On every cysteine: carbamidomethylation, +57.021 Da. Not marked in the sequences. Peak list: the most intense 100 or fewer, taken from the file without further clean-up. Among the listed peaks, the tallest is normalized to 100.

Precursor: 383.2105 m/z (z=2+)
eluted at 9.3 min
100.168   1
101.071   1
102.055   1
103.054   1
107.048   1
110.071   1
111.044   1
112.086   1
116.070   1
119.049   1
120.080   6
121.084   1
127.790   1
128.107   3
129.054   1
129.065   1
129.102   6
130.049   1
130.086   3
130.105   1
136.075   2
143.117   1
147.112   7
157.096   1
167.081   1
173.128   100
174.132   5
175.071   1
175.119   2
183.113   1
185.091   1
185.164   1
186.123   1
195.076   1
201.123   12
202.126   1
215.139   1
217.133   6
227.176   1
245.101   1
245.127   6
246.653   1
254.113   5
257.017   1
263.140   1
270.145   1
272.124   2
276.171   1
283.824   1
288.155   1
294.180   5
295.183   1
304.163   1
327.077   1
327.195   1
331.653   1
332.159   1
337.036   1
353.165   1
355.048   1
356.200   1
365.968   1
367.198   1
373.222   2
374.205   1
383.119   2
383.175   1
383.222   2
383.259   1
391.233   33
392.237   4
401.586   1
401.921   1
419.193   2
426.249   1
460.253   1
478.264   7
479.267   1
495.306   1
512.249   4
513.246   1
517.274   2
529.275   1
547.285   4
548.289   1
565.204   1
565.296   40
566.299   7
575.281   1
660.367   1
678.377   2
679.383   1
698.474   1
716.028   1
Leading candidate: SLSSPFK
Assignment confidence: firm
Other candidates: nothing close
Calculated mass: 764.4069 Da | Precursor mass error: -0.5 ppm | Intensity explained: 87% | Protein match: NACHT domain-containing protein (DDB_G0293032, Q54CE3) | Location: 93-99 | Residues the ladder does not order: none
Assigned peaks: 173.128: a2 | 565.296: y5 | 391.233: y3 | 201.123: b2 | 147.112: y1 | 566.299: y5 isotope | 478.264: y4 | 217.133: int. PF-CO | 245.127: int. PF | 120.080: imm. F | 129.102: y1-H2O | 174.132: a2 isotope | 254.113: int. SSP-H2O | 294.180: y2 | 547.285: y5-H2O | 392.237: y3 isotope | 130.086: y1-NH3 | 272.124: int. SSP | 419.193: int. SSPF | 678.377: y6 | 373.222: y3-H2O | 374.205: prec-H2O 2+ | 270.145: b3-H2O | 121.084: imm. F isotope | 660.367: y6-H2O | 460.253: y4-H2O | 679.383: y6 isotope | 479.267: y4 isotope | 202.126: b2 isotope | 185.091: int. SP | 295.183: y2 isotope | 175.071: int. SS | 332.159: int. SPF | 548.289: y5-H2O isotope | 183.113: b2-H2O | 157.096: int. SP-CO | 276.171: y2-H2O | 167.081: int. SP-H2O | 288.155: b3 | 130.105: y1-H2O isotope

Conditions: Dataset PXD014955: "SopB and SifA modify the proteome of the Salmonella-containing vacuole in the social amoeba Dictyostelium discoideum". The study covers Dictyostelium discoideum and Salmonella enterica subsp. enterica serovar Typhimurium str. 14028S. Sample conditions: fraction: gel slice 2. Cleaved with trypsin. The instrument in this experiment was Q Exactive; ions were fragmented by HCD.